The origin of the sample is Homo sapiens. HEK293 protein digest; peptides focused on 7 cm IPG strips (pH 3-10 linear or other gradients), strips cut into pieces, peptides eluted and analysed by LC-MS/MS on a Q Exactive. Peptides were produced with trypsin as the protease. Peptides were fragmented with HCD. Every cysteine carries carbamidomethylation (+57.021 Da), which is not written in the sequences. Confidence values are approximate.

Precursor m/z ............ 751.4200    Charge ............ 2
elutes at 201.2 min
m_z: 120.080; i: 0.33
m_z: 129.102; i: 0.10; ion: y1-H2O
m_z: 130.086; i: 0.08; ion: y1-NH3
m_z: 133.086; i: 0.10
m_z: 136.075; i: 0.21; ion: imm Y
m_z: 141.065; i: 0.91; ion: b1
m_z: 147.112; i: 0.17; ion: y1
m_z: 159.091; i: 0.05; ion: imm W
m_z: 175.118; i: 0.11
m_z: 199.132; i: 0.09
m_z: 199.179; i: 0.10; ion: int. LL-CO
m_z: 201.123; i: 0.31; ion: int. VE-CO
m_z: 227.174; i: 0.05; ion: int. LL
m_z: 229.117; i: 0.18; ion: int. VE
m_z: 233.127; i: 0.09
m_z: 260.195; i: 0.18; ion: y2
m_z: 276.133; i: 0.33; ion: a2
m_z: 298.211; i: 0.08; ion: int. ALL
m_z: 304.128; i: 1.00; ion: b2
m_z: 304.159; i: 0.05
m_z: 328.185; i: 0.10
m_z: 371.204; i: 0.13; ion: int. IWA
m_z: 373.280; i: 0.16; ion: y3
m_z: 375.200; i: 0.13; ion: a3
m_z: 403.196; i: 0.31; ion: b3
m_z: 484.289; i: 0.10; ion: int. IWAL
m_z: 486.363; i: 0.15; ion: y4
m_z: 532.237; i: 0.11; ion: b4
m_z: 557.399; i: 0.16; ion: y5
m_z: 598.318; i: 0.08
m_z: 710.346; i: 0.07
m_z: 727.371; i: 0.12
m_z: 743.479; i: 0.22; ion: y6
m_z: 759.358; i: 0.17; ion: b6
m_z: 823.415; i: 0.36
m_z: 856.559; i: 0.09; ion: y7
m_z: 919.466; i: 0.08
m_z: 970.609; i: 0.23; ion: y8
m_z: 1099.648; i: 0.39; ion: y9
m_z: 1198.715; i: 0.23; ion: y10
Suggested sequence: (carb)-PYVENIWALLLK [99%]
PTMs: carbamylation on the N-terminus; Elemental formula: C73H112N16O18; Theoretical neutral mass: 1500.8341 Da; Precursor error: -5.7 ppm; Protein: Cullin-associated NEDD8-dissociated protein 1 (CAND1, Q86VP6); Location: 927-938; Organism: Homo sapiens; Observed mass: 1500.825 Da